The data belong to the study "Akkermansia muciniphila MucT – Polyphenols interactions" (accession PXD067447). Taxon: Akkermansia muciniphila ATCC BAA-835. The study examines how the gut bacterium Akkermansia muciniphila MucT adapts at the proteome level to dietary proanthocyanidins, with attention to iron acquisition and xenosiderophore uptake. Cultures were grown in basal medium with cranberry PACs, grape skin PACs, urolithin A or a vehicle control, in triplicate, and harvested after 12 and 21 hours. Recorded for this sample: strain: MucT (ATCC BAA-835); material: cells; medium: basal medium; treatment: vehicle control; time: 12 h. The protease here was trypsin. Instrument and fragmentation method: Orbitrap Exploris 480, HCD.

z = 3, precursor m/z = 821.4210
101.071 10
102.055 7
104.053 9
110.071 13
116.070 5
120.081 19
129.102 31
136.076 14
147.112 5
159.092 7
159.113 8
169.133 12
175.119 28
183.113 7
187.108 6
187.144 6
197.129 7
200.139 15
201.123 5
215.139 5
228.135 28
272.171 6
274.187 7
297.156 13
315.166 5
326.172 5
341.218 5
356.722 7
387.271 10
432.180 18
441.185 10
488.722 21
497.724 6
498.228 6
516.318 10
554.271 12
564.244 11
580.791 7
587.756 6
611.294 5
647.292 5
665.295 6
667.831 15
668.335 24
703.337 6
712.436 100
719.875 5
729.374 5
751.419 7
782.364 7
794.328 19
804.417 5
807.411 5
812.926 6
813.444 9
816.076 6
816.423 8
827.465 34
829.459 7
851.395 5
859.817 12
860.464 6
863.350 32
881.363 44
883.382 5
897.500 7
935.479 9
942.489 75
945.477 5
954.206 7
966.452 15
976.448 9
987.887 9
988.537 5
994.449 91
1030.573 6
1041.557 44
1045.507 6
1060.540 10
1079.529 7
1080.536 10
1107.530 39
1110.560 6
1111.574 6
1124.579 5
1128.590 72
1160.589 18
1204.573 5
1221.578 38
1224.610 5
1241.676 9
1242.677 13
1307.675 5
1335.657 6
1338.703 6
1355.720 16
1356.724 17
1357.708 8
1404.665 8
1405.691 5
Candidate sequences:
  RYEDTESLINLSVDDPVELVR (0.99)
Precursor mass error: +3.1 ppm; Explained intensity: 70%; Source protein: GreA/GreB family elongation factor (Amuc_0531, B2UNZ9); Position in protein: 84-104; Measured neutral mass: 2461.241 Da; Stretches of unproven order: R1-D4, P16-V17
Peak assignments: immonium E (102.055), immonium Y (136.076), internal SV-CO (159.113), internal PV-CO (169.133), y1 (175.119), internal SL-H2O (183.113), internal SV (187.108), internal PV (197.129), internal IN-CO (200.139), internal SL (201.123), internal IN (228.135), y2 (274.187), internal NLS-H2O (297.156), internal NLS (315.166), internal PVE (326.172), internal LIN (341.218), y6++ (356.722), y3 (387.271), b7++ (441.185), b8-H2O++ (488.722), b8++ (497.724), b8++ 13C (498.228), y4 (516.318), b9++ (554.271), b4 (564.244), b10++ (611.294), b5 (665.295), b11++ (667.831), y6 (712.436), b6 (794.328), y7 (827.465), b7-H2O (863.350), b7 (881.363), y8 (942.489), a8 (966.452), b8-H2O (976.448), b8 (994.449), y9 (1041.557), b9 (1107.530), y10-NH3 (1111.574), y10 (1128.590), b10 (1221.578), y11 (1241.676), y11 13C (1242.677), y12-NH3 (1338.703), y12 (1355.720), y12 13C (1356.724), b12-NH3 (1404.665)